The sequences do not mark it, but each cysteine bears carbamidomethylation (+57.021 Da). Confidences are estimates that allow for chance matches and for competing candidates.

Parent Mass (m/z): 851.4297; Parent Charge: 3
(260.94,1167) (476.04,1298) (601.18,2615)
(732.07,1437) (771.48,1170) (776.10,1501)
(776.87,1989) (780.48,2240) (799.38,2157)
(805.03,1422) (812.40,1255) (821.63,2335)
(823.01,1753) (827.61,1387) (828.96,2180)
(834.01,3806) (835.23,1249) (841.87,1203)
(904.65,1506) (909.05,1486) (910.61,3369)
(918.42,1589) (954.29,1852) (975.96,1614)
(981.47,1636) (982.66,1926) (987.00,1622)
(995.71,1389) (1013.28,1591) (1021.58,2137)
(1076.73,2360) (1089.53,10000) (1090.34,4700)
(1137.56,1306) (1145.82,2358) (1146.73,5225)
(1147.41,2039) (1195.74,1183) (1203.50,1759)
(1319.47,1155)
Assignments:
m/z 732.07: y6
m/z 1146.73: y10
m/z 910.61: b17(2+)
m/z 1089.53: b20(2+)
m/z 1203.50: b22(2+)
m/z 780.48: b15-18(2+)
m/z 260.94: y2 or b2
m/z 601.18: y5 or b5
m/z 975.96: y18(2+) or b18(2+)
m/z 1145.82: y21(2+) or b21(2+)
Candidate: LFVQLAGDDMEVSATELMNILNK at M+1
Chance of being right: 35%
Also possible: another sequence or form, probability 65%

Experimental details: The peptides result from digestion with trypsin. The technique used to fragment the peptides was CID. Low-resolution MS/MS; allow 0.5 m/z on fragment masses.